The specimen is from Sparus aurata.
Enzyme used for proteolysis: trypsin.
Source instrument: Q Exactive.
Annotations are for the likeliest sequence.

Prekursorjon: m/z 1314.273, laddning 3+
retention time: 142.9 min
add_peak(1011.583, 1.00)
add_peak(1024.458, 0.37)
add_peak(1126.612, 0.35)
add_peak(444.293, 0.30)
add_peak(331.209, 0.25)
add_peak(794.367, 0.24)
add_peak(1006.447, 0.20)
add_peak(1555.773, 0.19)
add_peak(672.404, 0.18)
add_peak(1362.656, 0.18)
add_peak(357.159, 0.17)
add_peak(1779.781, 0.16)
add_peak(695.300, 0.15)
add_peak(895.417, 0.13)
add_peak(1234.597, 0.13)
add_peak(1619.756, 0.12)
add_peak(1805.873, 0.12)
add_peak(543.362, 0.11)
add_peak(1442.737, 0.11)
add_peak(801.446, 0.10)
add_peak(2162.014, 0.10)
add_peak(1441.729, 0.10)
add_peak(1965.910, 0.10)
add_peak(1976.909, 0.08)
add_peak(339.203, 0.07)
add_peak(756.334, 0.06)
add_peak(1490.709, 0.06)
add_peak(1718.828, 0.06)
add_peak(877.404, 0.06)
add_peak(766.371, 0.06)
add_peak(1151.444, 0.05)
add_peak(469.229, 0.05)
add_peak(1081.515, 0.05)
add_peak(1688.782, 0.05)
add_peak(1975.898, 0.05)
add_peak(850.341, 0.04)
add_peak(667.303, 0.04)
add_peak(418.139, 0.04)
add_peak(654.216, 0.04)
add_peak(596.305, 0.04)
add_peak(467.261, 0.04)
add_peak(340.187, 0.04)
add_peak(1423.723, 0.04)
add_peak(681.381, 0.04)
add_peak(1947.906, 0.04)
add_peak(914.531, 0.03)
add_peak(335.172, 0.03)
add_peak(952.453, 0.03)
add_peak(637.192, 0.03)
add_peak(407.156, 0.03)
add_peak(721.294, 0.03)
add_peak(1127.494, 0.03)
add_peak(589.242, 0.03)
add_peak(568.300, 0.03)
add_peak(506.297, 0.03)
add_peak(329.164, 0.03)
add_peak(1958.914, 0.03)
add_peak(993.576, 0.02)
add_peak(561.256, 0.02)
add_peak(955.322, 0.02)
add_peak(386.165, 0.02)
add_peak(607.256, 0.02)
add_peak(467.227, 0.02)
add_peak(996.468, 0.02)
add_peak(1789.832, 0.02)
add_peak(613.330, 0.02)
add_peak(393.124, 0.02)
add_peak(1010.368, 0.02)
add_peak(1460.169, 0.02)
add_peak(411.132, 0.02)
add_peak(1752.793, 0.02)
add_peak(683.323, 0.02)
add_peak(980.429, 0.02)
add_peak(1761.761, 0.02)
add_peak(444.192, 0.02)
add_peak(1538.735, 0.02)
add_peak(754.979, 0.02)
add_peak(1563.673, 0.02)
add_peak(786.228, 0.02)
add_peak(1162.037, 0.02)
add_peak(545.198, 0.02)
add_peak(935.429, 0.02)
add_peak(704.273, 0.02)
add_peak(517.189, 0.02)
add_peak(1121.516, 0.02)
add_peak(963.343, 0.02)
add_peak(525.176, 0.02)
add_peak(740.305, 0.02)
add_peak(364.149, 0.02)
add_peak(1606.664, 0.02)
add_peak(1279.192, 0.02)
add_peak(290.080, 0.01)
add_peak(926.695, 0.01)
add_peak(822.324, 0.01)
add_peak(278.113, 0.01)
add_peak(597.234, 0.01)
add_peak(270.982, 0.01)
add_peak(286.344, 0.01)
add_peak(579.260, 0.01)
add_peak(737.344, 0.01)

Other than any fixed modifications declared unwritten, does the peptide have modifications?
Yes, carbamidomethylation on C15 and carbamidomethylation on C18.

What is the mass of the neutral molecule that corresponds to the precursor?
3939.797 Da [(m/z − 1.00728) × 3].

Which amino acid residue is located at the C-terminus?
Arginine, R.

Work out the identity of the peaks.
1011.583,y9
1024.458,b9
1126.612,y10
444.293,y4
331.209,y3
794.367,b7
1006.447,b9-H2O
1555.773,y13
672.404,y6
1362.656,b12
357.159,int C(cam)PV
1779.781,b15
695.300,b6
895.417,b8
1234.597,b11
1619.756,b14
1805.873,y15
543.362,y5
1442.737,y12 M+1
801.446,y7
2162.014,y18
1441.729,y12
1965.910,y16
1976.909,b17 M+1
339.203,int PLQ
756.334,int PLQQEC(cam)
1490.709,b13
1718.828,y14
877.404,b8-H2O
766.371,a7
469.229,int PLEE
1081.515,y18(2+)
1975.898,b17
667.303,a6
418.139,int QEC(cam)
596.305,int PLQQE
467.261,int PLQQ
340.187,int EPL
1423.723,y12-H2O
681.381,int PLEEVI
1947.906,y16-H2O
914.531,y8
407.156,int YNE
721.294,int PVC(cam)SYN
568.300,int PLEEV
506.297,y9(2+)
993.576,y9-H2O
561.256,b10(2+)
386.165,int QQE
607.256,int PVC(cam)SY
467.227,int EHVT
996.468,a9
393.124,int C(cam)SY-H2O
411.132,int C(cam)SY
1761.761,b15-H2O
444.192,int PVC(cam)S
1538.735,y13-NH3
545.198,int NEWD
517.189,int C(cam)PVC(cam)
1121.516,b10
525.176,int C(cam)SYN
290.080,int EC(cam)
278.113,int YN
737.344,b13-NH3(2+)

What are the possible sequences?
ALDEEHVTEPLQQEC(cam)PVC(cam)SYNEWDPLEEVIVGR
Reliability: almost certain

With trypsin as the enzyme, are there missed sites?
No.

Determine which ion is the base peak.
The m/z 1011.583 peak is y9, meaning the last 9 residues (PLEEVIVGR), charge 1+.

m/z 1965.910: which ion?
The peak at m/z 1965.910 belongs to y16, i.e. the last 16 residues (CSYNEWDPLEEVIVGR), charge 1+.